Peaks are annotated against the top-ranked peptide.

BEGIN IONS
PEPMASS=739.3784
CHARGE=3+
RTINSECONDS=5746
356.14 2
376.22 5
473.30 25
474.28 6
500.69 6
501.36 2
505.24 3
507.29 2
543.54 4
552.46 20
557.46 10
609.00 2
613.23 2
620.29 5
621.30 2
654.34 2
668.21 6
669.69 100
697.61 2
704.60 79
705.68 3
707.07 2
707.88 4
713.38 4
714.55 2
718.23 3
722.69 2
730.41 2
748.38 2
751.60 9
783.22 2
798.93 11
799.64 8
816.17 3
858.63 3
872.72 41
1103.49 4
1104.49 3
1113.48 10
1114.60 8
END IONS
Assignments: 376.22: y1 +K[TMT6plex], 473.30: y2 +P, 620.29: y3 +F, 748.38: y4 +Q, 1103.49: y7 +PEE, 552.46: y7^2, 609.00: y8^2 +L, 500.69: b5^2, 1113.48: b6 +L, 557.46: b6^2, 798.93: b10^2, 872.72: b11^2 +F, 730.41: y4-H2O, 474.28: y2 13C, 621.30: y3 13C, 1104.49: y7 13C, 1114.60: b6 13C
Call: [TMT6plex]-FC[Carbamidomethyl]HYYLPEEQFPK[TMT6plex], 99%
Chemical formula: C100[13C]8H152N20[15N]2O26S | Monoisotopic mass: 2215.1178 Da | Error: -2.0 ppm | Explained intensity: 40% | Bonds covered: 6 of 12 | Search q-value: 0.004 | Species: Mus musculus | Precursor neutral mass: 2215.113 Da | Specificity: one end was not made by the enzyme | Order not shown by the fragments: F1-Y5, P7-E9

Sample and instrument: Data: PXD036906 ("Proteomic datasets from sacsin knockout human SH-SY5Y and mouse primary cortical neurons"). Taxonomy: Mus musculus. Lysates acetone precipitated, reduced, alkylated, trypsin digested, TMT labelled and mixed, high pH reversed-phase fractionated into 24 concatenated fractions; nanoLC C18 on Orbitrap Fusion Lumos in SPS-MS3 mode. Enzyme used for proteolysis: trypsin. Fragmented using CID. Fragment masses are of low resolution, good to about 0.5 m/z.